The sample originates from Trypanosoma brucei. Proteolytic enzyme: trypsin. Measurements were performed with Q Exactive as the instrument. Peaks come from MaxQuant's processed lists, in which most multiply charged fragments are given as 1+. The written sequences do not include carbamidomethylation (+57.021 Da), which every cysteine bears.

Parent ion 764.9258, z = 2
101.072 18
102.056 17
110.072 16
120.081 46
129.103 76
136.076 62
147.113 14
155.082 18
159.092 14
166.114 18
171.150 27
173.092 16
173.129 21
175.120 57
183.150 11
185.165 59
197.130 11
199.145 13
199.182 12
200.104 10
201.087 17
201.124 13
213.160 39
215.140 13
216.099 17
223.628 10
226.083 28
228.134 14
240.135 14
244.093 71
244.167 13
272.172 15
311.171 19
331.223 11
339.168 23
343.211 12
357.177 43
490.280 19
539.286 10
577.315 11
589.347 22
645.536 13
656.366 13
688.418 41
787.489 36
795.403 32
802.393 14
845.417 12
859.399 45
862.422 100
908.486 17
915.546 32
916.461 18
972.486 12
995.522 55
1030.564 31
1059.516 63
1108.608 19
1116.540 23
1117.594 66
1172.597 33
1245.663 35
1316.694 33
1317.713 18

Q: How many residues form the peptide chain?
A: It contains 16 residues.

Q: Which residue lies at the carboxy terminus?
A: Arginine, symbol R.

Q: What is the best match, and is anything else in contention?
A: {"LVAGASDGAVVVFAPR": "99%"}

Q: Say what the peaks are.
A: immonium F 120.081, y1 175.120, a2 185.165, int(AGA) 200.104, b2 213.160, int(GAS) 216.099, int(VAG) 228.134, int(DGA) 244.093, y2 272.172, y3 343.211, y4 490.280, y5 589.347, y6 688.418, y7 787.489, y9 915.546, y10 1030.564, y11 1117.594, y13 1245.663, y14 1316.694

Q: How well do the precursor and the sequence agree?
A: A theoretical m/z of 764.9277 puts the error at -2.5 ppm.

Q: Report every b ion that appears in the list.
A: b2.

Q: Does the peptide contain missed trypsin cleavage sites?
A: The peptide contains none.